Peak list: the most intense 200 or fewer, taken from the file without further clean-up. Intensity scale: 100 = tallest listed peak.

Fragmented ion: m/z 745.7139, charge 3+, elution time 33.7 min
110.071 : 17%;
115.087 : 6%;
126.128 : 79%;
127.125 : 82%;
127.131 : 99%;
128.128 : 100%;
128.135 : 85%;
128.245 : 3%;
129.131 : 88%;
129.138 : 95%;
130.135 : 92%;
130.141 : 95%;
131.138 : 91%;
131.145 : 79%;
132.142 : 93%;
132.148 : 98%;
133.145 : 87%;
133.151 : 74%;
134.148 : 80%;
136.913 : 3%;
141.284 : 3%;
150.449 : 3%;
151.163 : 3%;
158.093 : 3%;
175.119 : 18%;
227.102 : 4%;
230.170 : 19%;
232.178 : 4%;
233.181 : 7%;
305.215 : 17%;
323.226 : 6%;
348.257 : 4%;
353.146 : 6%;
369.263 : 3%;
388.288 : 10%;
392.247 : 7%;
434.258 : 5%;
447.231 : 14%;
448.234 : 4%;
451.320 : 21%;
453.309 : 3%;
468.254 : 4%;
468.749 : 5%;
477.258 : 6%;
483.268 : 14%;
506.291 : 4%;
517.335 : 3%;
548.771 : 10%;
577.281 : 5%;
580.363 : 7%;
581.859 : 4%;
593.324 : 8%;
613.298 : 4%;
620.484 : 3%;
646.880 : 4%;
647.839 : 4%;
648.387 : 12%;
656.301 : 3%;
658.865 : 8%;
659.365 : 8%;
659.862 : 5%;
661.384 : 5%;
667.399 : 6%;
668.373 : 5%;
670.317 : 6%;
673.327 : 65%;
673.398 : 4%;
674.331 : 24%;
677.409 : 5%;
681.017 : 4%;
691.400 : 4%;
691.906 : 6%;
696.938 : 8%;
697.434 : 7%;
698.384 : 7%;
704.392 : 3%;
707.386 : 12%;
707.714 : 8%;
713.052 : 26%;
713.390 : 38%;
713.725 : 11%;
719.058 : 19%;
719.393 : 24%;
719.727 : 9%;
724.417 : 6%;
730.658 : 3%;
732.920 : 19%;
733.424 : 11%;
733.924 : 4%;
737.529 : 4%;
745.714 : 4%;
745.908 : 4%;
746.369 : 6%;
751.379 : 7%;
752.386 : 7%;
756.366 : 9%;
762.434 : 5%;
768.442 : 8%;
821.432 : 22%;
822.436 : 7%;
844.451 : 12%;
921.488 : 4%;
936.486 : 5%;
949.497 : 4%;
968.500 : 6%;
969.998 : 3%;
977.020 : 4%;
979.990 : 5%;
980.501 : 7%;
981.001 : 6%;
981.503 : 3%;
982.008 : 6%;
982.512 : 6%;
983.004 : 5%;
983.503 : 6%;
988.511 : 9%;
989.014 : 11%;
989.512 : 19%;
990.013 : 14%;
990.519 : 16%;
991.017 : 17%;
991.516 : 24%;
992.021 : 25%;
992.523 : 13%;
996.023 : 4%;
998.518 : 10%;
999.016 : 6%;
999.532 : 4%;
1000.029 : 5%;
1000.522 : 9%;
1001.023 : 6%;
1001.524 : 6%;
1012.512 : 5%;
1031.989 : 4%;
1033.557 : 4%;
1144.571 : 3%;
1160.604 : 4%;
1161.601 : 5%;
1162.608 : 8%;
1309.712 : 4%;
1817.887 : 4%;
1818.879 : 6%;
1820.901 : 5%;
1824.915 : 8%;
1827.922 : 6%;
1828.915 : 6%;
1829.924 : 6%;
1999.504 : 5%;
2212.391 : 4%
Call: (+304.21)-SNSLDQK(+304.21)T(+79.97)PEANSR
Confidence: very strong
Formula: C77[13C]14H154N23[15N]4O35P
Calculated monoisotopic mass: 2234.1189 Da
Matched intensity: 70%
Backbone bonds with an ion: 9 of 13
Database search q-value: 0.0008
From protein: Kinesin-like protein KIF1B (KIF1B, O60333)
Protein positions: 1643-1656
Protein's organism: Homo sapiens
Residues the ladder does not order: L4-D5, P9-E10, A11-S13
Annotation:
reporter	128.128
reporter	127.131
reporter	132.148
reporter	130.141
reporter	129.138
reporter	132.142
reporter	130.135
reporter	131.138
reporter	129.131
reporter	133.145
reporter	128.135
reporter	127.125
reporter	134.148
reporter	126.128
reporter	131.145
reporter	133.151
y6	673.327
parent-H3PO4 3+ isotope	713.390
parent-H3PO4 3+	713.052
y6 isotope	674.331
b5	821.432
b8-H3PO4 2+	732.920
y1	175.119
whole tag	305.215
y4	447.231
b8-H3PO4 2+ isotope	733.424
parent-H3PO4 3+ 2nd isotope	713.725
y7-H3PO4	756.366
b3	593.324
y9-H3PO4 2+	658.865
y9-H3PO4 2+ isotope	659.365
b5 isotope	822.436
b1	392.247
b7 2+ isotope	691.906
y9-H3PO4 2+ 2nd isotope	659.862
b8-H3PO4 2+ 2nd isotope	733.924
b2	506.291
y4 isotope	448.234
parent 3+	745.714
b7 2+	691.400
b6	949.497
y6-NH3	656.301
y1-NH3	158.093

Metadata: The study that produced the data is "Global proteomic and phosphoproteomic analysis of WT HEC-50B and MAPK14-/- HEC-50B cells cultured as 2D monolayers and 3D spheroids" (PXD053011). Taxonomy: Homo sapiens. Sample details: strain: HEC-50B; material: cells; time: 12 days culture; extract: phosphopeptides (Fe-NTA enrichment); mixed conditions: wild type and MAPK14 knockout, 2D monolayer and 3D spheroid; fraction: 3. The digesting enzyme was trypsin. Fragment spectra were generated by HCD and measured on Orbitrap Exploris 480.